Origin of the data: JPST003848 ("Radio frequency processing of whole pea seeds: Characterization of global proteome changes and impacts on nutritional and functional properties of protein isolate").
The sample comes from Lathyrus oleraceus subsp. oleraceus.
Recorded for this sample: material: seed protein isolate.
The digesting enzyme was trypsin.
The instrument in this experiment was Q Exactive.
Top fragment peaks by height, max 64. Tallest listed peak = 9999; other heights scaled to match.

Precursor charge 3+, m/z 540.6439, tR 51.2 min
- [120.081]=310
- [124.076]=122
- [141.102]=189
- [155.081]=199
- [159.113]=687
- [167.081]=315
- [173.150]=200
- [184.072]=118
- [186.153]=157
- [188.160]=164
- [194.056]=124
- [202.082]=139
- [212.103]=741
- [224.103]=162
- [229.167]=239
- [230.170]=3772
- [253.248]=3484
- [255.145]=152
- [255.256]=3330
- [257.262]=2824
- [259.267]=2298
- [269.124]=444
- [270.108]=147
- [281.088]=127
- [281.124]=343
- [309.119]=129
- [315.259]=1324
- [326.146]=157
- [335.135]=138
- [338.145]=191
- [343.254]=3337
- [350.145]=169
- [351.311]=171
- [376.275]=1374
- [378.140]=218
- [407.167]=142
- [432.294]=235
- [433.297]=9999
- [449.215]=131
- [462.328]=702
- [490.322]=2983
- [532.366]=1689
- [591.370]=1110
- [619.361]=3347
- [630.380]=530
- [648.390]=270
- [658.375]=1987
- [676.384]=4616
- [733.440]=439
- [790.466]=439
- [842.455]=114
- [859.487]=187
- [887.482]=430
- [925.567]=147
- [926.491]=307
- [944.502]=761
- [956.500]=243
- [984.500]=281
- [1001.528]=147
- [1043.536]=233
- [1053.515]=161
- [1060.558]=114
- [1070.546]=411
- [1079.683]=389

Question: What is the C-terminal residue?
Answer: The residue is lysine (K).

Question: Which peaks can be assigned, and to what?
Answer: 120.081 -> imm. F, 155.081 -> GP internal, 184.072 -> GGS-H2O internal, 202.082 -> GGS internal, 212.103 -> PN internal, 230.170 -> intact tag, 269.124 -> GPN internal, 315.259 -> a1, 326.146 -> GPNG internal, 343.254 -> b1, 376.275 -> y1, 433.297 -> y2, 462.328 -> a2, 490.322 -> b2, 532.366 -> y3, 591.370 -> a3, 619.361 -> b3, 648.390 -> a4, 658.375 -> b4-H2O, 676.384 -> b4, 733.440 -> y6, 859.487 -> a6, 887.482 -> b6, 926.491 -> b7-H2O, 944.502 -> b7, 984.500 -> b8-NH3, 1001.528 -> b8, 1070.546 -> b9-H2O

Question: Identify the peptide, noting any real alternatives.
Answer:
  [+229.1629]-LFEGPNGGSVGK[+229.1629]: 0.99

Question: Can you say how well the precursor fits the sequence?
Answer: Using the theoretical m/z of 540.6434, one obtains an error of +0.9 ppm.

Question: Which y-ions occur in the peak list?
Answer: y1, y2, y3 and y6.

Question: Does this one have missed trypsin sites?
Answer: The peptide contains none.